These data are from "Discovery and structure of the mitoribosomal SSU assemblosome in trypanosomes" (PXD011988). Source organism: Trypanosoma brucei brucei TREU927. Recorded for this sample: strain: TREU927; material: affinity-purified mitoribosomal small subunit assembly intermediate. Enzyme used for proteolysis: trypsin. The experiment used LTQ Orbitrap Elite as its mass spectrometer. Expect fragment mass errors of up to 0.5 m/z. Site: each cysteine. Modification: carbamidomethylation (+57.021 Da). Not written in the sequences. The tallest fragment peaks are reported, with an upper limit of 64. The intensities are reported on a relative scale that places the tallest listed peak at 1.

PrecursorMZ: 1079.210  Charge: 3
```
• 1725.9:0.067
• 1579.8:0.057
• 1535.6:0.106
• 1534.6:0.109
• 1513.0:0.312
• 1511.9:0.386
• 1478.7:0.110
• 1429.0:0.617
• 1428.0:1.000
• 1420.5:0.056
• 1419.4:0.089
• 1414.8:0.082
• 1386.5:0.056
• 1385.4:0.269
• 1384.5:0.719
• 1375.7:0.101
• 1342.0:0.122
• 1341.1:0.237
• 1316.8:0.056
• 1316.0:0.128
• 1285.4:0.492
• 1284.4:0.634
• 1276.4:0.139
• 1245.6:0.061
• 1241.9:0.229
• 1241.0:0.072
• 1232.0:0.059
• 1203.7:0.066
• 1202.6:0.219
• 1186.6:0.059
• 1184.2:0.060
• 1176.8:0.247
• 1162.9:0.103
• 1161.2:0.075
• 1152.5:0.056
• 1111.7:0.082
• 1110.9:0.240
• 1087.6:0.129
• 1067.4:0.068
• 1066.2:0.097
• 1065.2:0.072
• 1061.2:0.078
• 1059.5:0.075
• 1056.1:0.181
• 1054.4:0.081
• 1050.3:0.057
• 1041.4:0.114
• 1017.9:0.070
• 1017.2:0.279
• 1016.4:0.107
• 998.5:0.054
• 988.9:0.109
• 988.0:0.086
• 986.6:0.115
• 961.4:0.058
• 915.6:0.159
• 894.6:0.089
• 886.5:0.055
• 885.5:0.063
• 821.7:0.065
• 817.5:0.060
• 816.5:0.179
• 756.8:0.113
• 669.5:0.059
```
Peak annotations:
1428.0  y27++
1384.5  y26++
1284.4  y24++
1511.9  y14
1513.0  y14 M+1
1110.9  y21++
1341.1  y25++
1202.6  y11
816.5  y7
915.6  y8
1087.6  y10
986.6  y9
756.8  y14++
1534.6  y29++
1016.4  b10 or y19++
1066.2  b21-H2O++
988.0  y18++
1414.8  y13
1161.2  b23++
1241.0  y23++
1203.7  y11 M+1
885.5  b9
817.5  y7 M+1
1186.6  b12-H2O
669.5  b7
1579.8  b16-NH3
998.5  b10-H2O
Peptide: APNVSSLSEMSTGTSFKPVIDTAVNDEVIAR
Posterior probability: 0.99
Monoisotopic mass: 3234.6078 Da
Cleavages seen: 16 of 30
Protein match: 2-oxoglutarate dehydrogenase subunit, putative (Tb11.47.0004, Q387A7)
Location: 847-877
Organism: Trypanosoma brucei
Precursor neutral mass: 3234.608 Da
Residues the ladder does not order: A1-P2, N3-V4, S11-G13, T14-K17, V19-I20, N25-R31